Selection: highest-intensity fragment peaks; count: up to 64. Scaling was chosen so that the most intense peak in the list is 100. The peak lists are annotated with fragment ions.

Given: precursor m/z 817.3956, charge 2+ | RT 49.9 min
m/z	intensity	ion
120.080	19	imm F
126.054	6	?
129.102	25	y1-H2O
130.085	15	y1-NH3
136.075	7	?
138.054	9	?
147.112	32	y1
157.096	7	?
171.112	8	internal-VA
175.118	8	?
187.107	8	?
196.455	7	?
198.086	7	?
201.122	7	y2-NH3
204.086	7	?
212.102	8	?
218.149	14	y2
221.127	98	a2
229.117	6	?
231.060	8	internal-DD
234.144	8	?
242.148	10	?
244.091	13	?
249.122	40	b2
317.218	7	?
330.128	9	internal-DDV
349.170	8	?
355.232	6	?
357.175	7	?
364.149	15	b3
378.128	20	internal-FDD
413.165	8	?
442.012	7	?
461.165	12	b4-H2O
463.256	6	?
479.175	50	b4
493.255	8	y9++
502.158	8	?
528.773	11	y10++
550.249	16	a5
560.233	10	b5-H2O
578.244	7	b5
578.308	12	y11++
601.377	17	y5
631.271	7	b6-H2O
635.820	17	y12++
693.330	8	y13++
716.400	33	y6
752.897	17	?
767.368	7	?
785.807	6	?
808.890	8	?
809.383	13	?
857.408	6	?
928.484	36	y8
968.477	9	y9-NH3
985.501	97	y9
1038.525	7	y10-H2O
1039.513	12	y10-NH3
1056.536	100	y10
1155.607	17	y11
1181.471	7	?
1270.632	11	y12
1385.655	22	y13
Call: TFDDVAGPDDRLNAK
Match confidence: very strong
Elemental formula: C69H108N20O26 | Monoisotopic mass: 1632.7744 Da | Mass error: +1.4 ppm | Explained intensity: 78% | Bonds covered: 10 of 14 | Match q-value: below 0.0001 | Source protein: Calpain 12 (capn12, A0A671VZW4)

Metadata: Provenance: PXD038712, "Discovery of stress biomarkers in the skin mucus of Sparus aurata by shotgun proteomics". The sample was prepared from Sparus aurata. Sample details: material: skin mucus; treatment: hypoxia. Digestion protease: trypsin. Instrument | Q Exactive.